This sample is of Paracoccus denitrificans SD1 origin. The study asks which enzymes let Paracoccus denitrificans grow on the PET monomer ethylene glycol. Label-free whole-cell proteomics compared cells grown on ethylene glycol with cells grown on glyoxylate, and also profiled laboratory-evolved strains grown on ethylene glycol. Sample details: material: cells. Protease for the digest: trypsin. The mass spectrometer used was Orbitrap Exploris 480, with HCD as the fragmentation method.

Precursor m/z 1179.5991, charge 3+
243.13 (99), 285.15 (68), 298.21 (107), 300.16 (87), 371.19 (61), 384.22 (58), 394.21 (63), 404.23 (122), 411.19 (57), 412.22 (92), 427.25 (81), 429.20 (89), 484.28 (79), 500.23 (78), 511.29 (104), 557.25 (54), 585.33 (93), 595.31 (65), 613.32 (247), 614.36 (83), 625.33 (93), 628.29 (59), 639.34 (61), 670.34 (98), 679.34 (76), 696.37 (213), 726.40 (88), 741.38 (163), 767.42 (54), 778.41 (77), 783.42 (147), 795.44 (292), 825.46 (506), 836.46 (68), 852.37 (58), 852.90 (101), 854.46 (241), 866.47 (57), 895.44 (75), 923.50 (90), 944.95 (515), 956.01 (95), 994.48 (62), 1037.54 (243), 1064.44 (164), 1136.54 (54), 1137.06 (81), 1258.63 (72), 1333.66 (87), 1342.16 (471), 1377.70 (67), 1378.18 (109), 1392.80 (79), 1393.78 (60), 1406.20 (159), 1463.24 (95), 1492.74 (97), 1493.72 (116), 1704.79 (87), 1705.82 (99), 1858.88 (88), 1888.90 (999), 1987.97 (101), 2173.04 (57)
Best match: AILEGELGAPAGSVVNAVPSPDFGGGHPDPNPIWAK
Est. probability: 90%
Close rivals: none
Elemental formula: C160H242N42O49
Error: +0.5 ppm
Share of listed intensity explained: 67%
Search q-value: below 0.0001
Precursor neutral mass: 3535.775 Da
Order not shown by the fragments: A1-L3, P10-V15, N16-A17, P19-S20, P21-D22, F23-H27, P28-D29, P30-N31, P32-I33, W34-K36
Peak identities:
243.13 99 int. LE
285.15 68 int. VNA
298.21 107 b3
300.16 87 int. LEG
371.19 61 int. ELGA
384.22 58 int. VVNA
394.21 63 none
404.23 122 y3
411.19 57 none
412.22 92 int. PAGSV
427.25 81 b4
429.20 89 int. LEGE
484.28 79 b5
500.23 78 none
511.29 104 int. PAGSVV
557.25 54 none
585.33 93 a6
595.31 65 b6-H2O
613.32 247 b6
614.36 83 y5
625.33 93 none
628.29 59 none
639.34 61 none
670.34 98 none
679.34 76 none
696.37 213 none
726.40 88 b7
741.38 163 none
767.42 54 none
778.41 77 none
783.42 147 b8
795.44 292 none
825.46 506 y7
836.46 68 b9-H2O
852.37 58 none
852.90 101 y16 2+
854.46 241 b9
866.47 57 none
895.44 75 none
923.50 90 none
944.95 515 y18 2+
956.01 95 none
994.48 62 y19 2+
1037.54 243 y9
1064.44 164 none
1136.54 54 none
1137.06 81 none
1258.63 72 none
1333.66 87 y27-NH3 2+
1342.16 471 y27 2+
1377.70 67 y28 2+
1378.18 109 none
1392.80 79 none
1393.78 60 none
1406.20 159 y29 2+
1463.24 95 none
1492.74 97 y14
1493.72 116 none
1704.79 87 y16
1705.82 99 none
1858.88 88 none
1888.90 999 y18
1987.97 101 y19
2173.04 57 y21